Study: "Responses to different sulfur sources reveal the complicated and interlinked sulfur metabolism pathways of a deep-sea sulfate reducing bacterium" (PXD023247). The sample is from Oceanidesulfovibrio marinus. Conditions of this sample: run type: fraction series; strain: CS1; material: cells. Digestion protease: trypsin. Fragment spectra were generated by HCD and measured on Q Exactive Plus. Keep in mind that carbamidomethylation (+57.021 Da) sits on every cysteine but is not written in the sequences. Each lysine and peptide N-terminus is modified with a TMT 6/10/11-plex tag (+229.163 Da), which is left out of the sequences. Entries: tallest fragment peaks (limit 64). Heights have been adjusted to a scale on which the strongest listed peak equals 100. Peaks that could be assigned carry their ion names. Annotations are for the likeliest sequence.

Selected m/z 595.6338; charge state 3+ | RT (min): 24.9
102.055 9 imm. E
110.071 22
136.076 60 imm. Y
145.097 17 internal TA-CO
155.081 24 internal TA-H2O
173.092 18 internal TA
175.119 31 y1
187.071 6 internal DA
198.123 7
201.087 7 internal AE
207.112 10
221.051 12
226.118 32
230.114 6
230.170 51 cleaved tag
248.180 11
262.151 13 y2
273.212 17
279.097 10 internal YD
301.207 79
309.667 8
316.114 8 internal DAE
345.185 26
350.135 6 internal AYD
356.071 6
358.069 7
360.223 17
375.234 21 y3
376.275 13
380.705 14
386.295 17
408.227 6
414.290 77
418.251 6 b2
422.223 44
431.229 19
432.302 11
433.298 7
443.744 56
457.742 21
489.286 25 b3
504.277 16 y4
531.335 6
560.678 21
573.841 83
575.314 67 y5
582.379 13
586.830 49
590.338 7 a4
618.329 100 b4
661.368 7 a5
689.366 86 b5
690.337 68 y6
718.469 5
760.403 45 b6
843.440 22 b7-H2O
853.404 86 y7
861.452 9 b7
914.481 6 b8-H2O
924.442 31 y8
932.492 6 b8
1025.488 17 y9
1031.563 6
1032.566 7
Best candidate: STAEAATAYDAELSR
Assignment confidence: secure, 99%
Modified residues: only the fixed ones
Chemical formula: C72[13C]4H122N19[15N]O29
Precursor mass error: +0.3 ppm
Intensity explained: 55%
Backbone bonds with an ion: 13 of 14
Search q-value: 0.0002
Source protein: 6-phosphogluconolactonase (pgl, A0ABX6NJG2)
Protein's organism: Oceanidesulfovibrio marinus
Observed mass: 1783.880 Da
Residues whose order the peaks leave open: S1-T2